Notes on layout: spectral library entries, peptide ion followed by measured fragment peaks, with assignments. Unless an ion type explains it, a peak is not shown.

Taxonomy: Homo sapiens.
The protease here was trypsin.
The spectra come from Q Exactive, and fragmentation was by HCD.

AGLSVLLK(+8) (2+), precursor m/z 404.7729
101.072 19 a2
129.066 23 b2
137.117 32 y1-18
155.127 69 y1
268.211 43 y2
300.193 68 int LSV
381.295 33 y3
567.396 100 y5
680.474 25 y6
737.497 71 y7
Reliability: 99%

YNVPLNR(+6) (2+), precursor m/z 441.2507
136.076 92 imm Y
181.140 12 y1
250.121 9 a2
261.087 15 b2-17
278.115 67 b2
278.155 11 y2-17
294.182 34 y5-17^2
408.268 10 y3
505.321 100 y4
604.388 25 y5
718.429 12 y6
Reliability: 99%

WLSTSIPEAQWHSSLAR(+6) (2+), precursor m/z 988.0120
159.092 11 imm W
181.140 2 y1
201.123 2 int LS
252.177 2 y2
272.177 15 a2
300.171 10 b2
369.191 8 b3-18
387.203 5 b3
389.205 3 int LSTS
452.291 2 y4
470.238 2 b4-18
539.330 6 y5
557.270 7 b5-18
575.282 3 b5
644.331 11 y11^2
660.370 2 a6
670.351 4 b6-18
676.383 6 y6
688.365 2 b6
700.866 2 y12^2
749.340 1 int PEAQWH
838.424 2 y15^2
862.461 5 y7
979.483 2 prec-17^2
990.506 3 y8
1061.557 6 y9
1270.612 3 y11-17
1287.655 100 y11
1400.735 7 y12
1487.778 6 y13
1588.797 2 y14
1675.851 9 y15
Reliability: 99%

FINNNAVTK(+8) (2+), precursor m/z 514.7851
120.081 90 imm F
155.128 9 y1
233.165 100 a2
256.174 14 y2
261.161 11 b2
300.132 9 int NNA
343.137 8 int NNN
414.175 17 int NNNA
540.324 11 y5
636.352 7 y6-18
654.363 7 y6
751.377 10 y7-17
768.412 64 y7
881.486 9 y8
Reliability: 99%

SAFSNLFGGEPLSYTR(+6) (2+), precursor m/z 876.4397
120.081 56 imm F
131.082 5 a2
136.076 6 imm Y
159.077 8 b2
181.139 10 y1
202.083 7 int SN
207.114 4 int FS-28
235.109 5 int FS
282.187 7 y2
306.146 11 b3
315.167 8 int SNL
331.140 5 int FSN-18
349.150 12 int FSN
365.182 4 a4
393.178 5 b4
445.251 7 y3
462.233 4 int FSNL
489.208 5 b5-18
490.193 5 b5-17
532.279 11 y4
592.306 5 a6
602.289 7 b6-18
603.277 11 b6-17
620.302 11 b6
742.420 64 y6
871.453 7 y7
928.481 22 y8
985.507 86 y9
1132.573 100 y10
1245.661 23 y11
Reliability: 99%